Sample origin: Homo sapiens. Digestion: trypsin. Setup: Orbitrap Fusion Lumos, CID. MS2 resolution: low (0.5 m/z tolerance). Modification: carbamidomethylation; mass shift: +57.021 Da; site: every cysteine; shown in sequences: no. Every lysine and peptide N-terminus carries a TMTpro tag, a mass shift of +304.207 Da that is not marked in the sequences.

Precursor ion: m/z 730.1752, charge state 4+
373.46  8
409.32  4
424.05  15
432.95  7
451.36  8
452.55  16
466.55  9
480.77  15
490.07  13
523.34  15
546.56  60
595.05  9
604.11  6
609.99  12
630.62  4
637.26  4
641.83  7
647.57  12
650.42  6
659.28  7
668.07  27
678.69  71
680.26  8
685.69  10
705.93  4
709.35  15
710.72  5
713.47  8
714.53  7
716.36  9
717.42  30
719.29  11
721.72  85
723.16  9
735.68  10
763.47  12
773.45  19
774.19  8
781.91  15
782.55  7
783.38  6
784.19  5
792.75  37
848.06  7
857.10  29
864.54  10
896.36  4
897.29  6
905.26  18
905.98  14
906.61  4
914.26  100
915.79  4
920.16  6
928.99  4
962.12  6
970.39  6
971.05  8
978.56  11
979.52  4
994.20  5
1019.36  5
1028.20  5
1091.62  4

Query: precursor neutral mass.
The m/z less the proton mass (1.00728), all multiplied by 4, is 2916.672 Da.

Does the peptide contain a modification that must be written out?
None.

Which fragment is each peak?
y4++: 409.32
y5++ +N: 466.55
y9++: 678.69
y10++ +N: 735.68
y11++ +N: 792.75
y12++ +E: 857.10
y13++ +N: 914.26
y13+++: 609.99
y14+++ +I: 647.57
y15+++ +N: 685.69
y16+++ +T: 719.29
b3 +FPT: 650.42
b4 +L: 763.47
b5 +T: 864.54
b6 +N: 978.56
b7 +I: 1091.62
b7++: 546.56
b9++ +NE: 668.07
b11++ +NN: 781.91
b15++: 994.20
y13-H2O++: 905.26
b6 isotope: 979.52

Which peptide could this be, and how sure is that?
#1 FPTLTNINENNPTLLNPIKR (firm, 99%)

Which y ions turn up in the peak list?
y4, y5, y9, y10, y11, y12, y13, y14, y15 and y16.